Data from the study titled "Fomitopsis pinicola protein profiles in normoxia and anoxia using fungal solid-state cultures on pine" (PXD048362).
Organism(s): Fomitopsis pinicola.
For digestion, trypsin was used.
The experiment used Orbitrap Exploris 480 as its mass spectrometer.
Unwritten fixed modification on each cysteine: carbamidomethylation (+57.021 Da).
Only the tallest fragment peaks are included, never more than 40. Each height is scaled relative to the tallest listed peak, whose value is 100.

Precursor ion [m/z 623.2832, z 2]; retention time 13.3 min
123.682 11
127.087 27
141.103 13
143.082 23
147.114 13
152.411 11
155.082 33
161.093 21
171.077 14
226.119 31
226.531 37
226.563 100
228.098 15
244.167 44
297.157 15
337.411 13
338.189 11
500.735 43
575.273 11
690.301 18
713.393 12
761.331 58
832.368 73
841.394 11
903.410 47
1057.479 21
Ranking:
1. STGPAAADDDTPK, 0.99
Modifications: none
Formula: C50H80N14O23
Precursor mass error: -0.2 ppm
Cleavages seen: 9 of 12
Protein match: glutamine--tRNA ligase (FOMPIDRAFT_1115624, S8FQS4)
Precursor neutral mass: 1244.552 Da
Order not shown by the fragments: S1-T2, D9-T11
Marked peaks: 127.09: int GP-CO, 143.08: int AA, 147.11: y1, 155.08: int GP, 161.09: a2, 171.08: b2-H2O, 226.12: int GPA, 228.10: b3-H2O, 244.17: y2, 297.16: int GPAA, 500.74: y10 2+, 575.27: y5, 690.30: y6, 761.33: y7, 832.37: y8, 903.41: y9, 1057.48: y11